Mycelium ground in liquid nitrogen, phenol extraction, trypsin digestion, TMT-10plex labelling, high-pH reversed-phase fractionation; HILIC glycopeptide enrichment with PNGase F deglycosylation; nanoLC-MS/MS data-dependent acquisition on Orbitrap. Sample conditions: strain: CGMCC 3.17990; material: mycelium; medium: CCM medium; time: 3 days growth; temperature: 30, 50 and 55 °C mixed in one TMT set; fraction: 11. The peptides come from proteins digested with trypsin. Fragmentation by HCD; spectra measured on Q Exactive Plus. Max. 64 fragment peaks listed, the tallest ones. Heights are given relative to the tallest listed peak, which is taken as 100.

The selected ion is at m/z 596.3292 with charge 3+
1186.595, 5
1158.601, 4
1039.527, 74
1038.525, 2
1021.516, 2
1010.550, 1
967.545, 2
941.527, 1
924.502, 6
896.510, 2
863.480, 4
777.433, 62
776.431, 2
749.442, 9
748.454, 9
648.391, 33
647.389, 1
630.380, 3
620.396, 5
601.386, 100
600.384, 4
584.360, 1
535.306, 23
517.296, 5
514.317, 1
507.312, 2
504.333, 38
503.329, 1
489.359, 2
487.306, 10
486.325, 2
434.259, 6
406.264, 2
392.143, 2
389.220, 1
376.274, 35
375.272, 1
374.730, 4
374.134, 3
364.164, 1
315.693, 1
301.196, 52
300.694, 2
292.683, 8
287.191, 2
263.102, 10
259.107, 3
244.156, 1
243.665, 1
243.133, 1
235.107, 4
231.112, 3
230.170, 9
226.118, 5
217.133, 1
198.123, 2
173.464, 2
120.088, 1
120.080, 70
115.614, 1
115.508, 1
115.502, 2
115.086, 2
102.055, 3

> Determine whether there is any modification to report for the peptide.
Yes, a TMT 6/10/11-plex tag on the N-terminus and a TMT 6/10/11-plex tag on K11.

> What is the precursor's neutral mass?
Using (m/z − 1.00728) × 3, the mass is 1785.966 Da.

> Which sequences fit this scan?
1. (+229.16)-GFTLEFDFPQK(+229.16)	0.99

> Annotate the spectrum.
102.06 (imm. E), 120.08 (imm. F), 198.12 (internal PQ-CO), 226.12 (internal PQ), 230.17 (cleaved tag), 235.11 (internal FD-CO), 243.13 (internal LE), 244.16 (y2-NH3++), 263.10 (internal FD), 287.19 (b1+), 292.68 (y3-NH3++), 301.20 (y3++), 374.13 (internal EFD-H2O), 374.73 (y4++), 376.27 (y1+), 392.14 (internal EFD), 406.26 (a2+), 434.26 (b2+), 486.33 (y2-H2O+), 487.31 (y2-NH3+), 504.33 (y2+), 507.31 (a3+), 517.30 (b3-H2O+), 535.31 (b3+), 584.36 (y3-NH3+), 601.39 (y3+), 620.40 (a4+), 630.38 (b4-H2O+), 648.39 (b4+), 748.45 (y4+), 749.44 (a5+), 777.43 (b5+), 863.48 (y5+), 896.51 (a6+), 924.50 (b6+), 1010.55 (y6+), 1021.52 (b7-H2O+), 1039.53 (b7+), 1158.60 (a8+), 1186.60 (b8+)

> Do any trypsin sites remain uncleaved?
Missed sites: 0.

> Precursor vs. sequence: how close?
Theory gives m/z 596.3308; the error is then -2.8 ppm.

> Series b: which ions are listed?
b1, b2, b3, b4, b5, b6, b7 and b8.